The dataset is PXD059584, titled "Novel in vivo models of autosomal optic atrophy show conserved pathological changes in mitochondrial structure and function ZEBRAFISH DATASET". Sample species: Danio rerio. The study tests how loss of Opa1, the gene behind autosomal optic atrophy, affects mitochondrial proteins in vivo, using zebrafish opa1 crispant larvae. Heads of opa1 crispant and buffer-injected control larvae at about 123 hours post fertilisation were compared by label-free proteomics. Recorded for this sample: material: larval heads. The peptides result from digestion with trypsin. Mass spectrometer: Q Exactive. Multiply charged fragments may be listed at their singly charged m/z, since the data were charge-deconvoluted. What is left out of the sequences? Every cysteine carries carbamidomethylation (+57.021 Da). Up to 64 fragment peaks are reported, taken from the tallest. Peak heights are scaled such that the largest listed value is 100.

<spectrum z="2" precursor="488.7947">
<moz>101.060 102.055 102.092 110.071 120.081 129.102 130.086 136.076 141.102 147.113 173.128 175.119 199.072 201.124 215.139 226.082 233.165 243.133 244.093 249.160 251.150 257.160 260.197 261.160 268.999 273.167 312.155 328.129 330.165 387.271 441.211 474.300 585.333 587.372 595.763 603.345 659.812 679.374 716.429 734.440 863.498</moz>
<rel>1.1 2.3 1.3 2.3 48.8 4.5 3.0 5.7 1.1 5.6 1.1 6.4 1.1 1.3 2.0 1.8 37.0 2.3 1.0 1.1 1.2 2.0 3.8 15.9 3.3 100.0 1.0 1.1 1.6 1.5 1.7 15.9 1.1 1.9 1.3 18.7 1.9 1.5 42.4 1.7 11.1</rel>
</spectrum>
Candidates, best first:
1) LFLESLVR (confidence 0.99)
Molecular formula: C46H77N11O12
Mass error: -0.5 ppm
Bonds covered: 6 of 7
Taxon: Danio rerio
Neutral mass: 975.575 Da
Interpreted peaks:
102.055 → imm(E)
120.081 → imm(F)
173.128 → int SL-CO
175.119 → y1
201.124 → int SL
215.139 → int LE-CO
233.165 → a2
243.133 → int LE
257.160 → y2-NH3
261.160 → b2
312.155 → int LES-H2O
330.165 → int LES
387.271 → y3
474.300 → y4
585.333 → y5-H2O
603.345 → y5
716.429 → y6
863.498 → y7